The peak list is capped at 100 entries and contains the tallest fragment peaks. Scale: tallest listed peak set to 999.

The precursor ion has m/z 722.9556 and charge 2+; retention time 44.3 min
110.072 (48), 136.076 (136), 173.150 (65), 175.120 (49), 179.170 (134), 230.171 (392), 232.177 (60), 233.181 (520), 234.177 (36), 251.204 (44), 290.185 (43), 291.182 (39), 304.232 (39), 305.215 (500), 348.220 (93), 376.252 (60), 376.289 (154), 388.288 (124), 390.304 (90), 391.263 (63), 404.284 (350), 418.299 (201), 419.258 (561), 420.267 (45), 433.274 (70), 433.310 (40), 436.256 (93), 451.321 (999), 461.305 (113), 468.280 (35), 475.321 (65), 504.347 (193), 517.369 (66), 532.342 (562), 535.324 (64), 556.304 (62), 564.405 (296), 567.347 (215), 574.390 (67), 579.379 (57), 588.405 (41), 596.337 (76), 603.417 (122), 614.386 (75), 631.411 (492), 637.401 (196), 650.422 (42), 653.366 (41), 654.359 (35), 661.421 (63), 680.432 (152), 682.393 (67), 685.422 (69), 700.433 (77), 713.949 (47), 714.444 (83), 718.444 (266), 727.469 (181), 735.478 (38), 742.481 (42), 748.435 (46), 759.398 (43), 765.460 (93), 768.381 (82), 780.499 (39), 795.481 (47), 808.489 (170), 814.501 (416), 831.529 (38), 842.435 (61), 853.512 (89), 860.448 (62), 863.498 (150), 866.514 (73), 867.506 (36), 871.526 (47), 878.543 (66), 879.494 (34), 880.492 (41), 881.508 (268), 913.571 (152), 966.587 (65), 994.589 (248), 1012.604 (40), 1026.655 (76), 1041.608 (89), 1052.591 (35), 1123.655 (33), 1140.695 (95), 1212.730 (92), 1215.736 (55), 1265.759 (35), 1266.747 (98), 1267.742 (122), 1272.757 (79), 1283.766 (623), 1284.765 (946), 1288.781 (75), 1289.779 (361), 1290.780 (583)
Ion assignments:
451.321  y1 +K[TMTpro]
564.405  y2 +L
727.469  y3 +Y
814.501  y4 +S
913.571  y5 +V
1026.655  y6 +L
419.258  b1 +[TMTpro]-N
532.342  b2 +L
631.411  b3 +V
718.444  b4 +S
881.508  b5 +Y
994.589  b6 +L
433.310  y1-H2O
614.386  b3-NH3
700.433  b4-H2O
863.498  b5-H2O
391.263  a1
504.347  a2
603.417  a3
853.512  a5
713.949  precursor-H2O^2
714.444  precursor-NH3^2
136.076  immonium Y
305.215  tag ion
Peptide: [TMTpro]-NLVSYLK[TMTpro] (prob. 99%)
Monoisotopic mass: 1443.8946 Da; Mass error: +1.4 ppm; Bonds covered: 6 of 6; Observed mass: 1443.897 Da

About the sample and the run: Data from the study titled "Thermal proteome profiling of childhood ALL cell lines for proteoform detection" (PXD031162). The sample under study is from Homo sapiens. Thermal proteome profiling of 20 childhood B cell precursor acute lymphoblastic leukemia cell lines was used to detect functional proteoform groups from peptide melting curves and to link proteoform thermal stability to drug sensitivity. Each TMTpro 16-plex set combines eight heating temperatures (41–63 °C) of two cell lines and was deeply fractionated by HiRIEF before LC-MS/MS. Cells heated 3 min at 8 temperatures (41–63 °C), freeze-thaw lysis, soluble fraction digested with Lys-C/trypsin, TMTpro 16-plex labeled (two cell lines per set), HiRIEF fractionation (pI 3-10), nanoLC C18 on Q Exactive HF, DDA top5 HCD. Sample details: material: cells; health: childhood B cell precursor acute lymphoblastic leukemia; extract: soluble protein after heat treatment; fraction: 56. Proteolysis: trypsin. The mass spectrometer used was Q Exactive HF, with HCD as the fragmentation method.